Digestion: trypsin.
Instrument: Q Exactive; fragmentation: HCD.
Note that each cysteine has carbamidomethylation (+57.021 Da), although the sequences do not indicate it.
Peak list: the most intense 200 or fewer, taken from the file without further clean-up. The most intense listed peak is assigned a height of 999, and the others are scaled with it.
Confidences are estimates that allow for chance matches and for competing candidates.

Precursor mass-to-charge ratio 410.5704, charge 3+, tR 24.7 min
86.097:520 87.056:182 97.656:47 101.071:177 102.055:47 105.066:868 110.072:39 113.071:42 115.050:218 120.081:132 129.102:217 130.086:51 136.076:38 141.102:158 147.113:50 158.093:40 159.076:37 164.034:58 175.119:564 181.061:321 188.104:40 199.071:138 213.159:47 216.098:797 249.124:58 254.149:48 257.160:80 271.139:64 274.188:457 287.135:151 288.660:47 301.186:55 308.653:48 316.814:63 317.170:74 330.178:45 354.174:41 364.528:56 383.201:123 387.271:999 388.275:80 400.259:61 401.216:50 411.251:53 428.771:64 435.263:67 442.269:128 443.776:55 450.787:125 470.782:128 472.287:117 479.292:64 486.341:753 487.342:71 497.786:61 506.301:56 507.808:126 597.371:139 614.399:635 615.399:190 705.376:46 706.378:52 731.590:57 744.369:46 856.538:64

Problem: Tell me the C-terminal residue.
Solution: Arginine (R)

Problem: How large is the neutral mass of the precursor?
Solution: That works out to 1228.689 Da: (m/z − 1.00728) × 3.

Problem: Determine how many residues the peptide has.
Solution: It has 10 residues.

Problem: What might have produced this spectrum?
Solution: SQASK(gg)QVIVR, 0.99

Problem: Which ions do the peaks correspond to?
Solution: 387.271 -> y3, 216.098 -> b2, 486.341 -> y4, 614.399 -> y5, 175.119 -> y1, 86.097 -> imm L/I, 274.188 -> y2, 615.399 -> y5 iso1, 101.071 -> imm Q, 287.135 -> b3, 597.371 -> y5-NH3, 199.071 -> b2-NH3, 507.808 -> y8++, 383.201 -> internal-ASK(gg)-H2O, 472.287 -> y7++, 257.160 -> y2-NH3, 388.275 -> y3 iso1, 487.342 -> y4 iso1, 428.771 -> y6++, 856.538 -> y6, 401.216 -> internal-ASK(gg), 308.653 -> b5++, 213.159 -> internal-VI, 744.369 -> b6, 330.178 -> internal-SK(gg), 188.104 -> a2, 158.093 -> y1-NH3, 159.076 -> internal-AS